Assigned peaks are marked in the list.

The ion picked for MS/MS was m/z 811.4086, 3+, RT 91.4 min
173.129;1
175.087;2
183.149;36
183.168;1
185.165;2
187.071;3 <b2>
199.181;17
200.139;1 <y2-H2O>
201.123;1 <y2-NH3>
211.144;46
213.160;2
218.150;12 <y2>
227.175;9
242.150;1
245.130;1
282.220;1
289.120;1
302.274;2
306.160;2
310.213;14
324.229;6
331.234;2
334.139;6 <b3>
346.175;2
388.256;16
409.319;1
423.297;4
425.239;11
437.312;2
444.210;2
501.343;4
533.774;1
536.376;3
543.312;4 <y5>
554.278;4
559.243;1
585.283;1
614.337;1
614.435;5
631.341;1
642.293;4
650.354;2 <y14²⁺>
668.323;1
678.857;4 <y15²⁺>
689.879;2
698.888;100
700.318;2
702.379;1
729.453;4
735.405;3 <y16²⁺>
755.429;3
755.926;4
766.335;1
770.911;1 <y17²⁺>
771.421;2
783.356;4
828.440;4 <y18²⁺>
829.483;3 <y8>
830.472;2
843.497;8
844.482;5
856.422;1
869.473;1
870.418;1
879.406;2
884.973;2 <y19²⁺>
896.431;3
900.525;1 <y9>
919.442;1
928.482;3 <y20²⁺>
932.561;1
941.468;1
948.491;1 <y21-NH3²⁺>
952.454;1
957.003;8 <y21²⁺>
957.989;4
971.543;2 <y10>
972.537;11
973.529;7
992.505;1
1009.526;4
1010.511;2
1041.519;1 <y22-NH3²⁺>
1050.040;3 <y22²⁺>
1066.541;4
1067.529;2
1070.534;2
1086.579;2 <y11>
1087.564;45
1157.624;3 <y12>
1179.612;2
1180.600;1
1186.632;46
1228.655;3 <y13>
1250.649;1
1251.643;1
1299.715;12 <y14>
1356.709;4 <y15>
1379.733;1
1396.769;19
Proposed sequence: DAFWGSLDALGAAADAASKAPEVAK
Confidence: 0.90
Modifications: none | Calculated mass: 2431.2020 Da | Backbone bonds with an ion: 18 of 24 | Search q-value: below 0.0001 | Source protein: Uncharacterized protein (Esi_0075_0022, D7G6H7) | Location: 249-273 | Organism: Ectocarpus siliculosus | Precursor neutral mass: 2431.204 Da | Residues whose order the peaks leave open: D1-A2, S18-A20, P21-V23, A24-K25
Probable second peptide in the scan: LLPLVDENDLIGLAK/2 at m/z 811.97, with b2 227.175, b3 324.229, y3 331.234, y4 388.256, b4 437.312, y5 501.343, y7 729.453, y8 843.497, y9 972.537, b9 1009.526, y10 1087.564, y11 1186.632, y13 1396.769

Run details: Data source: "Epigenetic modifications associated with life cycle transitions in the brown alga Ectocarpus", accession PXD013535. The sample under study is from Ectocarpus siliculosus. The sample: strain: Ec32; material: histones from isolated nuclei; extract: acid-extracted histones, SDS-PAGE gel band, protease digest. Digestion enzyme: trypsin. Mass spectrometer Q Exactive HF-X, fragmentation HCD.